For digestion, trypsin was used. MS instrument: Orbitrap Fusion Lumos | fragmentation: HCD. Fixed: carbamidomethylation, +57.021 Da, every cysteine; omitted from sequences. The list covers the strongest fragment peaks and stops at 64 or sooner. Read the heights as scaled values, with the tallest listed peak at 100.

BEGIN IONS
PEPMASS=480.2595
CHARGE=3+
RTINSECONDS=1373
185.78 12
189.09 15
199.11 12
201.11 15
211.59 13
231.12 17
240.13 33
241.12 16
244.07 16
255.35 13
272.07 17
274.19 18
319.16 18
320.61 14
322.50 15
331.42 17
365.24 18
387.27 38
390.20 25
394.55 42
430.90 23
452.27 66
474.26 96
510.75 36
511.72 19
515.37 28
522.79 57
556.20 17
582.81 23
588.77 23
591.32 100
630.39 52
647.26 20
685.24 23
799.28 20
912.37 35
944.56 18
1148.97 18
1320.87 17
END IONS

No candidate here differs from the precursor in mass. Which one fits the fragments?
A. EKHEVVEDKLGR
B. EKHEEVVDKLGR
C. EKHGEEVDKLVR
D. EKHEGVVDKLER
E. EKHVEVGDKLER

C, i.e. EKHGEEVDKLVR.

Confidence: 0.99
Annotated peaks: 240.13: b2-H2O+ | 241.12: b2-NH3+ | 274.19: y2+ | 365.24: y6++ | 387.27: y3+ | 394.55: y10+++ | 474.26: p-H2O+++ | 515.37: y4+ | 522.79: y9++ | 582.81: y10-NH3++ | 591.32: y10++ | 630.39: y5+